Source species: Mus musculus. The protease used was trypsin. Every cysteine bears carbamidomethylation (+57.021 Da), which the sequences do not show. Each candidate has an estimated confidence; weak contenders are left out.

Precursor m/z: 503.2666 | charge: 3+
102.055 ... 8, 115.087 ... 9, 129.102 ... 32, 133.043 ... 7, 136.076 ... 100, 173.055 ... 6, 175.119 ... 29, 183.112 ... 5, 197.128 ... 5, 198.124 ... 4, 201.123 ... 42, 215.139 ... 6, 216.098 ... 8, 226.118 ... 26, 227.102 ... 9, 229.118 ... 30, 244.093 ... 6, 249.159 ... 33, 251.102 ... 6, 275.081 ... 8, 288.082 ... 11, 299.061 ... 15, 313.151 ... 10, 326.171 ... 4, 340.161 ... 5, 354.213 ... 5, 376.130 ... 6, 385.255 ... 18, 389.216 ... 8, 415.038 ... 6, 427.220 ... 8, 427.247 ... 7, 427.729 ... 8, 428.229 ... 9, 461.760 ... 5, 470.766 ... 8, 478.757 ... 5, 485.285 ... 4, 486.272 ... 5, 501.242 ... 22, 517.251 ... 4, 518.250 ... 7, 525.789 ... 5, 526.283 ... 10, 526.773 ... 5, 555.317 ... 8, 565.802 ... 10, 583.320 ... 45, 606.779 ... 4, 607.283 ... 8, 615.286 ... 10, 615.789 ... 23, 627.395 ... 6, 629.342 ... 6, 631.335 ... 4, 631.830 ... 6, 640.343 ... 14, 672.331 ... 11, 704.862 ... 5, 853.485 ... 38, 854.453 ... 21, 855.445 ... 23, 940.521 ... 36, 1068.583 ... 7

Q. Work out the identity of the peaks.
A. 175.12 [y1 +R], 385.26 [y3 +PL], 627.40 [y5 +NK], 853.49 [y7 +PE], 427.25 [y7^2], 940.52 [y8 +S], 470.77 [y8^2], 1068.58 [y9 +Q], 583.32 [y10^2 +P], 389.22 [y10^3], 640.34 [y11^2 +N], 704.86 [y12^2 +E], 229.12 [b2 +VE], 461.76 [y8-H2O^2], 525.79 [y9-H2O^2], 526.28 [y9-NH3^2], 631.34 [y11-H2O^2], 631.83 [y11-NH3^2], 201.12 [a2], 313.15 [internal-PQS], 340.16 [internal-NPQ], 102.06 [imm. E]

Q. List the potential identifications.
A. VENPQSPENKPLR
Match confidence: near certain